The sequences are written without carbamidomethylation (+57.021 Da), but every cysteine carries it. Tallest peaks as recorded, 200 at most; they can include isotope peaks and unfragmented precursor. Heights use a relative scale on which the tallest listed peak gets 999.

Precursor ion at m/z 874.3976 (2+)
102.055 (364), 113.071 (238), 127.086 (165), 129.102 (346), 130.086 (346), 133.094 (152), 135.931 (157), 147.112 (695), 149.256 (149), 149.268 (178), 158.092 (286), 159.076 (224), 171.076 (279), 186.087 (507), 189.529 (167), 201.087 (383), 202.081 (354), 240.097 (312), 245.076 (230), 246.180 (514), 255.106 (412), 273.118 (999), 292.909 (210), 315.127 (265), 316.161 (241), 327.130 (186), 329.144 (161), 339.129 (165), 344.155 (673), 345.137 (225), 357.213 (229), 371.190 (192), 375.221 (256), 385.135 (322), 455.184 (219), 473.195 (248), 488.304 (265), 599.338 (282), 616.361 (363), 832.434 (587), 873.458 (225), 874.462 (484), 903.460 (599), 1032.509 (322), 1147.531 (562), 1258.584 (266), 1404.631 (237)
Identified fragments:
y1 +K: 147.112
y2 +V: 246.180
y3 +E: 375.221
y4 +L: 488.304
y5 +Q: 616.361
y7 +SE: 832.434
y8 +A: 903.460
y9 +E: 1032.509
y10 +D: 1147.531
y12 +EQ: 1404.631
b2 +AS: 159.076
b3 +N: 273.118
b4 +A: 344.155
b5 +E: 473.195
y1-H2O: 129.102
y1-NH3: 130.086
y3-H2O: 357.213
y5-NH3: 599.338
y11-NH3: 1258.584
b3-H2O: 255.106
b4-NH3: 327.130
b5-H2O: 455.184
a4: 316.161
internal NA-CO: 158.092
internal NA: 186.087
internal AE: 201.087
internal SN: 202.081
internal DE: 245.076
internal NAE: 315.127
internal AEQ: 329.144
internal SEQ: 345.137
internal EQL: 371.190
immonium E: 102.055
Proposed peptide: ASNAEQDEASEQLEVK
Posterior probability: 0.99
Modified residues: none
Error: -5.8 ppm
Explained intensity: 79%
Bonds covered: 13 of 15
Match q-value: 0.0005

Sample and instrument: Digestion was done with trypsin. The mass spectrometer used was Q Exactive, with HCD as the fragmentation method.